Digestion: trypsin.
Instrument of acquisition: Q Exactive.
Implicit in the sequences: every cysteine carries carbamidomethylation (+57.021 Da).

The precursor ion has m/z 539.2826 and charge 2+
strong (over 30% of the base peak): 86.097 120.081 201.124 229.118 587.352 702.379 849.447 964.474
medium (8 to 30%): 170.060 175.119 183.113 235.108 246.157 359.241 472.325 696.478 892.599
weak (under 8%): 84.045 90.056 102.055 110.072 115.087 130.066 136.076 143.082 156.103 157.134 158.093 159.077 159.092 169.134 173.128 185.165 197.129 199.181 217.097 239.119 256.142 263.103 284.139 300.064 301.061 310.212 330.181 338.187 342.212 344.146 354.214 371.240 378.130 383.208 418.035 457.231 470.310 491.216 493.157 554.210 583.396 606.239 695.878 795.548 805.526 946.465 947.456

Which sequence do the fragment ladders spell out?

The precursor appears at m/z 539.2826 with charge 2+; its neutral mass is 1076.551 Da.

y ladder as read from the C-terminus, with water plus a proton (19.018) as the base:
y1 175.119: +156.101 = R
y2 246.157: +71.038 = A
y3 359.241: +113.084 = L/I
y4 472.325: +113.084 = L/I
y5 587.352: +115.027 = D
y6 702.379: +115.027 = D
y7 849.447: +147.068 = F
y8 964.474: +115.027 = D
What is left from the last y ion to MH+: 113.08 = L/I

Reading the b ions from the N-terminus, with a proton (1.007) as the start:
b2 229.118: +228.111 = a gap that could be D + L/I, or E + V, or M + P
b4 491.216: +262.098 = a gap that could be D + F, or M + M
b5 606.239: +115.023 = D

The match is LDFDDLLAR (calculated mass 1076.550 Da). The ladders do not distinguish L from I.

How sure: 0.99
What each peak is:
* 86.097 = immonium L/I
* 120.081 = immonium F
* 158.093 = y1-NH3
* 175.119 = y1
* 201.124 = a2
* 229.118 = b2
* 235.108 = int DF-CO
* 246.157 = y2
* 263.103 = int DF
* 342.212 = y3-NH3
* 344.146 = int DDL
* 359.241 = y3
* 378.130 = int DFD
* 457.231 = int DDLL
* 472.325 = y4
* 491.216 = b4
* 493.157 = int DFDD
* 587.352 = y5
* 606.239 = b5
* 702.379 = y6
* 849.447 = y7
* 946.465 = y8-H2O
* 947.456 = y8-NH3
* 964.474 = y8